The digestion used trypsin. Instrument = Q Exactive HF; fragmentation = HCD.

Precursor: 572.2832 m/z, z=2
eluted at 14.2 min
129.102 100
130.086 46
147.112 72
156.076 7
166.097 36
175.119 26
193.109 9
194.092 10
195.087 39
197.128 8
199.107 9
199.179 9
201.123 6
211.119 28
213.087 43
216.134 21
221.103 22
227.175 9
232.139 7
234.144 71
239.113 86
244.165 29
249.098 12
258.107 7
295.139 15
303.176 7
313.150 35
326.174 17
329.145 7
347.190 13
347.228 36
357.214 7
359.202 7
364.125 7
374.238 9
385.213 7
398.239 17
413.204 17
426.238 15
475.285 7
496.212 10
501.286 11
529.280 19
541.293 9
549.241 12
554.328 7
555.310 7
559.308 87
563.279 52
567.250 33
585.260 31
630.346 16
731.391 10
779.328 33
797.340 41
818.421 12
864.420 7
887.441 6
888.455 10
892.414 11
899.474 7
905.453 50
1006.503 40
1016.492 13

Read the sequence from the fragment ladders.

The precursor ion (m/z 572.2832, charge 2+) has a neutral mass of 1142.552 Da.

y series, C-terminal residue first, counted from water plus a proton (19.018):
y1 147.112: +128.094 = K
y2 234.144: +87.032 = S
y3 347.228: +113.084 = L/I
y5 559.308: +212.080 = possibly D + P (order not shown)
y6 630.346: +71.038 = A
y7 731.391: +101.045 = T
y8 818.421: +87.030 = S
y9 905.453: +87.032 = S
y10 1006.503: +101.050 = T
From: last y ion; to: whole peptide (MH+); difference: 137.06 = H

b series, N-terminal end first, starting from the mass of a proton (1.007):
b2 239.113: +238.106 = possibly H + T (order not shown)
b 585.260: +346.147 = an unread stretch
b 797.340: +212.080 = possibly D + P (order not shown)
From the last b ion to the whole peptide (MH+, less water): 328.21 = an unread stretch

These steps get as far as HTSSTA<212.080>LSK, leaving the gaps open. L is written for L/I.

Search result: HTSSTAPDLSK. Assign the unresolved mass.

212.080: PD, 212.080 by calculation
Peptide mass: 1142.557 Da (calculated).

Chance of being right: 0.99
Fragment annotation: y1-H2O (129.102); y1-NH3 (130.086); y1 (147.112); internal-LS (201.123); a2 (211.119); internal-PD (213.087); y2-H2O (216.134); b2-H2O (221.103); y2 (234.144); b2 (239.113); y3 (347.228); internal-PDLS (413.204); b5-H2O (496.212); y5-H2O (541.293); y5 (559.308); p-H2O^2+ (563.279); b6-H2O (567.250); b6 (585.260); y6 (630.346); y7 (731.391); b8-H2O (779.328); b8 (797.340); y8 (818.421); y9-H2O (887.441); b9-H2O (892.414); y9 (905.453); y10 (1006.503)